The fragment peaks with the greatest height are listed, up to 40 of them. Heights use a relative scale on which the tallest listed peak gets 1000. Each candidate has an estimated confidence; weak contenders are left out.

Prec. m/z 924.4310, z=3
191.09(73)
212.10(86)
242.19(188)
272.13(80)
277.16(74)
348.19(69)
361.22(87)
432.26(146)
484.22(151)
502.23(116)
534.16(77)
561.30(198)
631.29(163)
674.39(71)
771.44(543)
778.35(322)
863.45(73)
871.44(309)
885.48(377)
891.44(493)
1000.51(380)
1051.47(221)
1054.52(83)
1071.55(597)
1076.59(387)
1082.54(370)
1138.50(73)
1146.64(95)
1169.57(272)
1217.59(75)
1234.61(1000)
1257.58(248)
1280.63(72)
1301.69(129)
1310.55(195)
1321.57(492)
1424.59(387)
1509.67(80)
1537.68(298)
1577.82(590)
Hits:
1. RDPDFFLC(+57.02)SGDNIYADNPIEASVR	0.99
Modified residues: carbamidomethylation on C8
Calculated monoisotopic mass: 2770.2657 Da
Matched intensity: 64%
Bond coverage: 18 of 23
Taxon: Streptomyces rimosus
Observed mass: 2770.271 Da
Stretches of unproven order: R1-D2, P3-D4, G10-D11, S22-R24
What each peak is: 361.22 [y3] | 432.26 [y4] | 561.30 [y5] | 674.39 [y6] | 771.44 [y7] | 885.48 [y8] | 1000.51 [y9] | 1071.55 [y10] | 1234.61 [y11] | 272.13 [b2] | 484.22 [b4] | 631.29 [b5] | 778.35 [b6] | 891.44 [b7] | 1051.47 [b8] | 1138.50 [b9] | 1310.55 [b11] | 1424.59 [b12] | 1537.68 [b13] | 1054.52 [y10-NH3] | 1217.59 [y11-NH3] | 863.45 [a7] | 212.10 [int NP] | 277.16 [int IY] | 348.19 [int IYA]

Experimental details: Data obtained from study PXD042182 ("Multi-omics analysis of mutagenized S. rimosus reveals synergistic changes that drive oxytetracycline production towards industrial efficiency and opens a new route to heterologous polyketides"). The sample was sourced from Streptomyces rimosus subsp. rimosus. Protease used: trypsin. MS/MS acquired on Q Exactive HF. Processing: isotope clusters collapsed and converted to charge 1; other peaks left as measured.